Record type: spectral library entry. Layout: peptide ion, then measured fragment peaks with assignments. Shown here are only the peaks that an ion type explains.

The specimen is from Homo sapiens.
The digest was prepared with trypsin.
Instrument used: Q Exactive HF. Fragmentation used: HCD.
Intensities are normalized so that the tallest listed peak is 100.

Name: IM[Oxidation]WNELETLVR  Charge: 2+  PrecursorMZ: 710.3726
102.056 16 immonium E
159.092 9 immonium W
175.120 19 y1
197.129 16 b2-CH4SO
261.127 33 b2
488.319 10 y4
617.368 14 y5
678.371 12 prec-CH4SO++
730.443 16 y6
859.494 14 y7
973.535 27 y8
1159.628 100 y9
Match confidence: near certain, 99%

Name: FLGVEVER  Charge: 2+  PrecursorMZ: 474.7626
102.056 19 immonium E
112.088 4 immonium R-NH3
120.081 100 immonium F
158.092 5 y1-NH3
175.120 46 y1
233.166 51 a2
261.160 10 b2
304.163 10 y2
417.249 11 b4
670.349 9 y6-H2O
688.362 29 y6
801.453 12 y7
Match confidence: very likely, 95%

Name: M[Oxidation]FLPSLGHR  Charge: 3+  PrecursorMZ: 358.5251
110.072 16 immonium H
112.087 7 immonium R-NH3
120.081 48 immonium F
156.593 12 y2++
158.093 12 y1-NH3
175.120 96 y1
185.104 9 y3++
241.643 21 y4++
267.116 15 a2
295.112 18 b2
312.180 13 y2
333.688 42 y6++
337.191 6 prec-CH4SO+++
344.198 26 b3-CH4SO
369.201 100 y3
408.196 28 b3
482.286 31 y4
528.281 17 b5-CH4SO
569.318 45 y5
666.368 16 y6
Match confidence: near certain, 99%